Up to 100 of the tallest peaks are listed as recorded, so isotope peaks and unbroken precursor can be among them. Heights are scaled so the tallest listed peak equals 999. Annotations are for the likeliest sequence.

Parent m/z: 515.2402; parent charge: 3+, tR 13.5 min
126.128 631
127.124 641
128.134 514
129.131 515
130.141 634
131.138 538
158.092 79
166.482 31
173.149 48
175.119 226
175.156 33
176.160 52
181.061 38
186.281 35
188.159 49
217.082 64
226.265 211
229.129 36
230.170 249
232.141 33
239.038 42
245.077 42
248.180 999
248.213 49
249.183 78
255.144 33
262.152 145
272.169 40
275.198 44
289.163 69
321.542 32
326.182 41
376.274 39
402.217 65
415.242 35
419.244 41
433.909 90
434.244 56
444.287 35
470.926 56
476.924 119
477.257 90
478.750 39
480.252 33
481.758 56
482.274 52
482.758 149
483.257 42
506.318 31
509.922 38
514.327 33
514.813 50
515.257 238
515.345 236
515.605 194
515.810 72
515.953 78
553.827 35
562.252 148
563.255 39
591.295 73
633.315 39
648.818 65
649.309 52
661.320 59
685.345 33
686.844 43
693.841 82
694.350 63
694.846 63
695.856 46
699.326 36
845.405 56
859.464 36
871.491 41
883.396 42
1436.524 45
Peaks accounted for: 175.119 (y(1)), 262.152 (y(2)), 699.326 (y(6)), 883.396 (y(8)), 402.217 (b(2)), 562.252 (b(3)), 661.320 (b(4)), 845.405 (b(6)), 158.092 (y(1)-NH3), 230.170 (whole tag), 126.128 (tag reporter), 127.124 (tag reporter), 128.134 (tag reporter), 129.131 (tag reporter), 130.141 (tag reporter), 131.138 (tag reporter), 563.255 (b(3) M+1)
Leading candidate: (tmt)-GDC(cam)VPSHGQDSR (fairly high)
PTMs: a TMT 6/10/11-plex tag on the N-terminus and carbamidomethylation on C3 | Formula: C58[13C]4H99N20[15N]O23S | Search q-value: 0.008 | Source protein: Histone-lysine N-methyltransferase, H3 lysine-79 specific (DOT1L, Q8TEK3) | Taxon: Homo sapiens | Measured neutral mass: 1542.699 Da | Order not fixed by the main ion series: G1-D2, P5-S6, H7-D10

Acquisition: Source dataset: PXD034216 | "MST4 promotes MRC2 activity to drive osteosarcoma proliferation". In terms of species, the sample is from Homo sapiens. Conditions of this sample: strain: SaOS-2; material: osteosarcoma cells; tmt mix: MST4 overexpression and empty vector control, three replicates each. Digestion: trypsin. Setup: Orbitrap Fusion, HCD.